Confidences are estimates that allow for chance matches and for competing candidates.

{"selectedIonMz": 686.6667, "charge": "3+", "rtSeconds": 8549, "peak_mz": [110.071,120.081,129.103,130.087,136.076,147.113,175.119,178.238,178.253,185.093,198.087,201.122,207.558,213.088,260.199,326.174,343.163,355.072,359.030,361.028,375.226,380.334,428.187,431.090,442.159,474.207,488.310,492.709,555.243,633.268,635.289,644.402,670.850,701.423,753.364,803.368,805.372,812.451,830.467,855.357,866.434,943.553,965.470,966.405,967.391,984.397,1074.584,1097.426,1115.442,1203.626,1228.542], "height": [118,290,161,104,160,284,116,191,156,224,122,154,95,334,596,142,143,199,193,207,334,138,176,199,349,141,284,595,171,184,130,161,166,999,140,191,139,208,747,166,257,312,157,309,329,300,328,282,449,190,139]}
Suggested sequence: [Delta:H(2)C(2)]-EGNDLYHEMIEGGVIDLK [0.85] or something else [0.15]
PTMs: an acetaldehyde adduct on the N-terminus | Calculated monoisotopic mass: 2056.9776 Da | Mass error: +0.3 ppm | Bonds covered: 15 of 17 | Protein: ATP synthase subunit beta, mitochondrial (atp-2, P46561) | Position in protein: 251-268
Peak assignments:
- immonium H, 110.071
- y1-H2O, 129.103
- y1-NH3, 130.087
- immonium Y, 136.076
- y1, 147.113
- a2, 185.093
- b2, 213.088
- y2, 260.199
- internal-NDL, 343.163
- y3, 375.226
- b7^2, 428.187
- b4, 442.159
- y4, 488.310
- b8^2, 492.709
- b5, 555.243
- y6, 644.402
- y12^2, 670.850
- y7, 701.423
- y8-H2O, 812.451
- y8, 830.467
- b7, 855.357
- y15^2, 866.434
- y9, 943.553
- b8-H2O, 966.405
- b8-NH3, 967.391
- b8, 984.397
- y10, 1074.584
- b9-H2O, 1097.426
- b9, 1115.442
- y11, 1203.626
- b10, 1228.542

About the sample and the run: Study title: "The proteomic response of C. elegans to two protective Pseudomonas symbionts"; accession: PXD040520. Organism of origin: Caenorhabditis elegans. Experimental condition: material: whole body; genotype: wild type; treatment: Escherichia coli OP50 (control); time: 12 h post L4 (young adult); medium: peptone-free medium plates. Digestion protease: trypsin. Mass spectrometer: Orbitrap Fusion Lumos. Fragmentation method: HCD.